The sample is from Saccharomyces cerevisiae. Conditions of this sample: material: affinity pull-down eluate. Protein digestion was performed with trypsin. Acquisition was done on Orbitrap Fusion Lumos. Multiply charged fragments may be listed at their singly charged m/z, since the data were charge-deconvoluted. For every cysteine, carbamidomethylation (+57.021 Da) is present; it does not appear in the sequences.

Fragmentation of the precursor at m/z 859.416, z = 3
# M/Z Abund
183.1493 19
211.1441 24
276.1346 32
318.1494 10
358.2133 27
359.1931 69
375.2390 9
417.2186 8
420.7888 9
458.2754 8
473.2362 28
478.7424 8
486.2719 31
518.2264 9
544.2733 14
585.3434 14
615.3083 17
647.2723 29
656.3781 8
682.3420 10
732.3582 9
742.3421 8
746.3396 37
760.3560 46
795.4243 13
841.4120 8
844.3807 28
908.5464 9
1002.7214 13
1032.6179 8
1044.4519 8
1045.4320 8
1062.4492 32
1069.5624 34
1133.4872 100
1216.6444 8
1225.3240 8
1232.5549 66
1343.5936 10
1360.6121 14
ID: IGM[+15.9949]AEEIVPLFQVAW[+31.9898]NDAANPDK
How sure: 90%
Chemical formula: C114H174N28O38S; Monoisotopic mass: 2575.2265 Da; Bonds covered: 14 of 22; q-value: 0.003; Protein: Acetyl-CoA carboxylase (ACC1, Q00955); Residues: 1629-1651; Protein's organism: Saccharomyces cerevisiae; Neutral mass: 2575.226 Da; Order taken from the database: I1-M3, A4-E5, V8-L10, N16-D17, P21-K23
Peak identities: internal PL-CO at 183.1493; internal PL at 211.1441; internal FQ at 276.1346; b3+ at 318.1494; internal PLF at 358.2133; y3+ at 359.1931; y4+ at 473.2362; internal PLFQ at 486.2719; b5+ at 518.2264; y5+ at 544.2733; internal PLFQV at 585.3434; y6+ at 615.3083; b6+ at 647.2723; internal PLFQVA at 656.3781; a7+ at 732.3582; b7-H2O+ at 742.3421; b7+ at 760.3560; b8-CH4SO+ at 795.4243; b8-H2O+ at 841.4120; y8+ at 844.3807; y9-NH3+ at 1045.4320; y9+ at 1062.4492; b10+ at 1069.5624; y10+ at 1133.4872; y11+ at 1232.5549; y12-NH3+ at 1343.5936; y12+ at 1360.6121